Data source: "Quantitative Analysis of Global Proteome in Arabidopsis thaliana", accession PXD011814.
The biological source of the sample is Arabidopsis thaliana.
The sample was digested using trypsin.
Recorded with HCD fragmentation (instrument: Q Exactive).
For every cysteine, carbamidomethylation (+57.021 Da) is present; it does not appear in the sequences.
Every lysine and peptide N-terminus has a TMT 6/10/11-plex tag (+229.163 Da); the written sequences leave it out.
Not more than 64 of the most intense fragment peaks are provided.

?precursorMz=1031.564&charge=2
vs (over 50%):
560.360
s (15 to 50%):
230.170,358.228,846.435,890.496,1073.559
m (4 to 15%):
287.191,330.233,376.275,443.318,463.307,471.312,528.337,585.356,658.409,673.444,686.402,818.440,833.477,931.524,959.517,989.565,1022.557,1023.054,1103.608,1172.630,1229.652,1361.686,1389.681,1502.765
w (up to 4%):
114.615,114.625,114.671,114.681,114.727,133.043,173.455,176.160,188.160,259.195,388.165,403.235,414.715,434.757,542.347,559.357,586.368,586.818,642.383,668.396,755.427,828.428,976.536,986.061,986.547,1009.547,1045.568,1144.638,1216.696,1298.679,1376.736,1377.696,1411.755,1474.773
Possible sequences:
1. GALGGTCLNVGCIPSK, 99%
Monoisotopic mass: 2061.1117 Da
Precursor neutral mass: 2061.113 Da
Order not fixed by the main ion series: none
Annotation: 133.043 = Imm-C(cam), 230.170 = tag ion, 259.195 = a_1, 287.191 = b_1, 330.233 = a_2, 358.228 = b_2, 376.275 = y_1, 388.165 = int. CLN, 443.318 = a_3, 463.307 = y_2, 471.312 = b_3, 528.337 = b_4, 542.347 = y_3-H2O, 560.360 = y_3, 585.356 = b_5, 658.409 = a_6, 668.396 = b_6-H2O, 673.444 = y_4, 686.402 = b_6, 818.440 = a_7, 828.428 = b_7-H2O, 833.477 = y_5, 846.435 = b_7, 890.496 = y_6, 931.524 = a_8, 959.517 = b_8, 989.565 = y_7, 1022.557 = precursor-H2O++, 1023.054 = precursor-NH3++, 1045.568 = a_9, 1073.559 = b_9, 1103.608 = y_8, 1144.638 = a_10, 1172.630 = b_10, 1216.696 = y_9, 1229.652 = b_11, 1361.686 = a_12, 1389.681 = b_12, 1474.773 = a_13, 1502.765 = b_13